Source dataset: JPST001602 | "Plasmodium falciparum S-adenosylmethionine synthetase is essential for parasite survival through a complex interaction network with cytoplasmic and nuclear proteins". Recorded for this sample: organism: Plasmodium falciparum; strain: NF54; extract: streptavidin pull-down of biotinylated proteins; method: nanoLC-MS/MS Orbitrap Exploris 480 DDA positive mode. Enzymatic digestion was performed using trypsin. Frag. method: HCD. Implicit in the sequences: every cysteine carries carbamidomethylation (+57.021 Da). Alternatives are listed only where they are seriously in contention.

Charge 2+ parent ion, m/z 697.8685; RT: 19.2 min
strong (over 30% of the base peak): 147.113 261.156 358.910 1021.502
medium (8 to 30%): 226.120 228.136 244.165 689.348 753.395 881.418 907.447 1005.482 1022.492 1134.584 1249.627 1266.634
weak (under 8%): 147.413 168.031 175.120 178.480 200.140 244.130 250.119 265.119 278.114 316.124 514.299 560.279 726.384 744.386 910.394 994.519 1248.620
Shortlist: {"KGNTLETYNINK": "99%"}
Precursor mass error: +1.7 ppm
Explained intensity: 53%
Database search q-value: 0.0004
Observed mass: 1393.722 Da
Peak labels:
147.113 → y1 +K
261.156 → y2 +N
994.519 → y8
1266.634 → y11 +GNT
514.299 → b5
744.386 → b7 +ET
907.447 → b8 +Y
1021.502 → b9 +N
1134.584 → b10 +I
1248.620 → b11 +N
244.130 → y2-NH3
1249.627 → y11-NH3
726.384 → b7-H2O
689.348 → precursor-NH3++
200.140 → int. NI-CO
228.136 → int. NI
250.119 → int. YN-CO
265.119 → int. TY
278.114 → int. YN